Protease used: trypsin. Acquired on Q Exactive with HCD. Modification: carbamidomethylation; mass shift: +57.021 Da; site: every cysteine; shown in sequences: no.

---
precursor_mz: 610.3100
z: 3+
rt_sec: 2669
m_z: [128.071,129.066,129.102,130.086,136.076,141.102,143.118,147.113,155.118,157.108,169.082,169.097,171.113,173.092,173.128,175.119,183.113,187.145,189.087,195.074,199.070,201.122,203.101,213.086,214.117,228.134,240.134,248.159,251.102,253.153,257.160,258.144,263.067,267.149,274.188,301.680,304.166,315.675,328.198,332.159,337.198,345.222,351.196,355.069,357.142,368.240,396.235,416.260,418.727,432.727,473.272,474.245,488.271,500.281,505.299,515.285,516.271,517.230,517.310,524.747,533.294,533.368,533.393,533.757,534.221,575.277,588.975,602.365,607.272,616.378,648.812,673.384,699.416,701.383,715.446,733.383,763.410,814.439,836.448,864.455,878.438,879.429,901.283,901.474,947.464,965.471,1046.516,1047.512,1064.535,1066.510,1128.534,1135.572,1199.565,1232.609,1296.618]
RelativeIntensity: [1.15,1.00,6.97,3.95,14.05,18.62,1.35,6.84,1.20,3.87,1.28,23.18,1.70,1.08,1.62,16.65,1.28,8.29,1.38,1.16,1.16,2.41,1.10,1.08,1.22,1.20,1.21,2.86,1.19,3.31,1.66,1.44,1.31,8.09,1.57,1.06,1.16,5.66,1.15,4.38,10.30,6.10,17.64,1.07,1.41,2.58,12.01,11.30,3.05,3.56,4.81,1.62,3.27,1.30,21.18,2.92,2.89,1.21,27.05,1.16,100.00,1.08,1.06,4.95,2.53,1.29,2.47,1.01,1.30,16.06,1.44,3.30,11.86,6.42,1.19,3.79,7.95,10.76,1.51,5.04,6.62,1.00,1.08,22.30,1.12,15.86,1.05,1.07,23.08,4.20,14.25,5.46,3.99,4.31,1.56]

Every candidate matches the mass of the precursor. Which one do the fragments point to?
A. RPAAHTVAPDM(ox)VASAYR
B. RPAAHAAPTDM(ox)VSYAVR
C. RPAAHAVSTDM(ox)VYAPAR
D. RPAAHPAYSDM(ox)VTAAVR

The answer is RPAAHPAYSDM(ox)VTAAVR, option D. Matched b and y ions: 6 for A, 8 for B, 6 for C and 24 for D.

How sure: confident
Peak labels: b5 = 533.294, y5 = 517.310, internal-PA = 169.097, y10-64 = 1064.535, y9-64 = 901.474, a5 = 505.299, internal-PA-28 = 141.102, b7^2 = 351.196, y1 = 175.119, y6 = 616.378, y9 = 965.471, y10 = 1128.534, immonium Y = 136.076, b4 = 396.235, y7-64 = 699.416, y4 = 416.260, y8-64 = 814.439, b5^2 = 267.149, y7 = 763.410, y8 = 878.438, b7 = 701.383, y3 = 345.222, b6^2 = 315.675, y11-64 = 1135.572, b8 = 864.455, b10^2 = 533.757, internal-PAY = 332.159, b10 = 1066.510, y11 = 1199.565, y1-18 = 157.108, b8^2 = 432.727, a7 = 673.384, b5-18 = 515.285, b5-17 = 516.271, a4 = 368.240, internal-PAYSD = 534.221, prec-64^3 = 588.975, internal-VT = 201.122, internal-AV = 171.113, y2-17 = 257.160, internal-PAAHP = 474.245, internal-VT-28 = 173.128, y2 = 274.188, y12 = 1296.618, a8 = 836.448, y12^2 = 648.812, b5-18^2 = 258.144, internal-AV-28 = 143.118, internal-DM(ox) = 263.067, y5-17 = 500.281, b11^2 = 607.272, internal-VT-18 = 183.113, internal-PAA = 240.134, internal-YS = 251.102, b10-18^2 = 524.747, y3-17 = 328.198, y9-18 = 947.464, internal-TA = 173.092